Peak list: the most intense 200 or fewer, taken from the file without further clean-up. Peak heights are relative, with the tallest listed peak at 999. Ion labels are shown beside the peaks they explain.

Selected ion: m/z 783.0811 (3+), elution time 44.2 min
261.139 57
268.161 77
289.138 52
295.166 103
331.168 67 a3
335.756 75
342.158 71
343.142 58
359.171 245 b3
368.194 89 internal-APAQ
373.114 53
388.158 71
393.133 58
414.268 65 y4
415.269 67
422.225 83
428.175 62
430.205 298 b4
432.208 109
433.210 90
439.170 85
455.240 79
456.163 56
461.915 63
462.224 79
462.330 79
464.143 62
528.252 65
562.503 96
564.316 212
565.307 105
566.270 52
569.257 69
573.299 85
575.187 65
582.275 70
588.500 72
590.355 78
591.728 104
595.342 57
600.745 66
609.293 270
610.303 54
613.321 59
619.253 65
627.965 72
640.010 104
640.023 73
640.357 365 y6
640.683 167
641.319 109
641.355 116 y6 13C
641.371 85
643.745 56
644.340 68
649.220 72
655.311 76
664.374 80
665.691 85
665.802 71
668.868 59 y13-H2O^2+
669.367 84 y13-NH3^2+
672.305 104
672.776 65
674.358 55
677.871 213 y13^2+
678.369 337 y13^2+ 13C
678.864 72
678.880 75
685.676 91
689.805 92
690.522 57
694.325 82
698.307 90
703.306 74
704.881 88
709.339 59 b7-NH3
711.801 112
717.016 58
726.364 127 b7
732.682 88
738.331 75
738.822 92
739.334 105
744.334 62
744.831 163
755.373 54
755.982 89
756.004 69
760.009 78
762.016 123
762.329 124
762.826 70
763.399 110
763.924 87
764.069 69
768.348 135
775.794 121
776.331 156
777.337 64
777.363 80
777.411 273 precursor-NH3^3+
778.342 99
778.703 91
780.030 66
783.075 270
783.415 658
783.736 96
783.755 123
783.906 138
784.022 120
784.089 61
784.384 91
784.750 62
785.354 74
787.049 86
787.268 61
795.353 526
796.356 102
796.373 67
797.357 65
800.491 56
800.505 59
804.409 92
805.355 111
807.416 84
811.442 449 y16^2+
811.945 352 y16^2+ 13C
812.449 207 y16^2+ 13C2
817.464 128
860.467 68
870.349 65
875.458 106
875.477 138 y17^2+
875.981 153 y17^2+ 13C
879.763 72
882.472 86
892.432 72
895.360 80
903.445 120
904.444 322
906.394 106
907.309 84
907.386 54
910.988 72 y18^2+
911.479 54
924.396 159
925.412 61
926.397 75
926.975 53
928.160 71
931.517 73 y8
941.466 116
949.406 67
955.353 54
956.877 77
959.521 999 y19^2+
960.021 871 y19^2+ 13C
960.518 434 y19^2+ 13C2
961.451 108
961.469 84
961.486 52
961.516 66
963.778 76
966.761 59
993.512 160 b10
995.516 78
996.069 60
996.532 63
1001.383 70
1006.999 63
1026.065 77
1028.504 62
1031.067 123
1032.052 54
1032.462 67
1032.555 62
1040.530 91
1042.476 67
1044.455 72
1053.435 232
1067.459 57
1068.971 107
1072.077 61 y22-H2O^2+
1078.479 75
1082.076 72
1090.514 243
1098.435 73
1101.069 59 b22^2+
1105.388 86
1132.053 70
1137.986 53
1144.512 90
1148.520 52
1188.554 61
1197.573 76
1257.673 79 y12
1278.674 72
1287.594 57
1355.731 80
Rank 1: WTAAPAQPGLPGPATYKPELPGK
Reliability: 0.90
Close rivals: none
PTMs: none | Elemental formula: C110H167N27O30 | Matched intensity: 29% | Bond coverage: 11 of 22 | Precursor neutral mass: 2346.221 Da | Order not fixed by the main ion series: W1-A3, P8-L10, G12-T15, Y16-K17, P18-E19, L20-G22
Probably co-isolated: AFVHWYVGEGM[Oxidation]EEGEFSEAR/3 at m/z 782.67, with 455.240 = b4; 609.293 = y5; 641.319 = b5; 903.445 = b7; 924.396 = y8

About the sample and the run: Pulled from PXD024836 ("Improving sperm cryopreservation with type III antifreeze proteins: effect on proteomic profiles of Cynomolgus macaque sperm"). The sample: organism: Macaca fascicularis; material: sperm. Digest: trypsin. For these measurements the instrument was timsTOF Pro.